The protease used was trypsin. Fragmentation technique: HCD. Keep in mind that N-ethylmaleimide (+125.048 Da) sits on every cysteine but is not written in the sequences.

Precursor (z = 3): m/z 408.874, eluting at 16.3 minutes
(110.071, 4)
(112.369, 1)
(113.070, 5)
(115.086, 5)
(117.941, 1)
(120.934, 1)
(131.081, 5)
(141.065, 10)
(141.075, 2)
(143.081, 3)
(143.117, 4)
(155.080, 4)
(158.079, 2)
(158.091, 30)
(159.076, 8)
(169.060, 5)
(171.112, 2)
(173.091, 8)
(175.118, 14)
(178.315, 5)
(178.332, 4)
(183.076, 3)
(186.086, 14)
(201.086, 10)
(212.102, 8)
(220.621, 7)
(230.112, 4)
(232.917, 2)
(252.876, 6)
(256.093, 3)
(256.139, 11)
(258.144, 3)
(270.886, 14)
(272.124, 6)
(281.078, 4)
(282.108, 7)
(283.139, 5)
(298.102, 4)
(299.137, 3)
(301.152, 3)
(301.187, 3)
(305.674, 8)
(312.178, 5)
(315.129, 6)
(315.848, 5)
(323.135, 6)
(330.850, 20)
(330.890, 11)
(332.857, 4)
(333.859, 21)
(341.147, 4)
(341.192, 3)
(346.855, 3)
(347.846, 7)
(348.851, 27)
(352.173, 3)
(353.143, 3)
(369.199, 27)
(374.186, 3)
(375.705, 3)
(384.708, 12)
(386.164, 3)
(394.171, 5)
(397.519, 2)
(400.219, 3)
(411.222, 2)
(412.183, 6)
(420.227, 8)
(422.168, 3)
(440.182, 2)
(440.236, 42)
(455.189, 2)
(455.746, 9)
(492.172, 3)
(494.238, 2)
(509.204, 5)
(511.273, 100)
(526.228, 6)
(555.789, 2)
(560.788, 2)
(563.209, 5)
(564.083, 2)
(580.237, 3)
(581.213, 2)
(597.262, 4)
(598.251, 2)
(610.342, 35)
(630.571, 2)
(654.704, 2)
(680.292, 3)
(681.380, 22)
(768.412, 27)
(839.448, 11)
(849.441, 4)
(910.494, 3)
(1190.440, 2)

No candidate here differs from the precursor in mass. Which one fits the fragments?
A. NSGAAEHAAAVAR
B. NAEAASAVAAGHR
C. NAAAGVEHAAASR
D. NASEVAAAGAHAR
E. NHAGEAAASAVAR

B, sequence NAEAASAVAAGHR. The matched b and y ions number 2 for A, 21 for B, 3 for C, 5 for D and 4 for E.

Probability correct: 99%
Fragment ions: 110.071 is H immonium; 115.086 is int(AA-CO); 131.081 is int(AS-CO); 141.065 is int(AS-H2O); 143.081 is int(AA); 143.117 is int(AV-CO); 158.091 is a2; 159.076 is int(AS); 169.060 is b2-NH3; 171.112 is int(AV); 173.091 is int(AE-CO); 175.118 is y1; 183.076 is int(AE-H2O); 186.086 is b2; 201.086 is int(AE); 212.102 is int(AAS-H2O); 220.621 is y4^2; 230.112 is int(AAS); 256.139 is y5^2; 258.144 is int(SAV); 272.124 is int(AEA); 298.102 is b3-NH3; 301.152 is int(AASA); 305.674 is y6^2; 312.178 is y2; 315.129 is b3; 341.192 is y7^2; 352.173 is y3-NH3; 369.199 is y3; 375.705 is y8-H2O^2; 384.708 is y8^2; 386.164 is b4; 411.222 is y9-H2O^2; 420.227 is y9^2; 440.182 is b5-NH3; 440.236 is y4; 455.746 is y10^2; 511.273 is y5; 526.228 is b6-H2O; 555.789 is y12^2; 597.262 is b7-H2O; 598.251 is b7-NH3; 610.342 is y6; 681.380 is y7; 768.412 is y8; 839.448 is y9; 910.494 is y10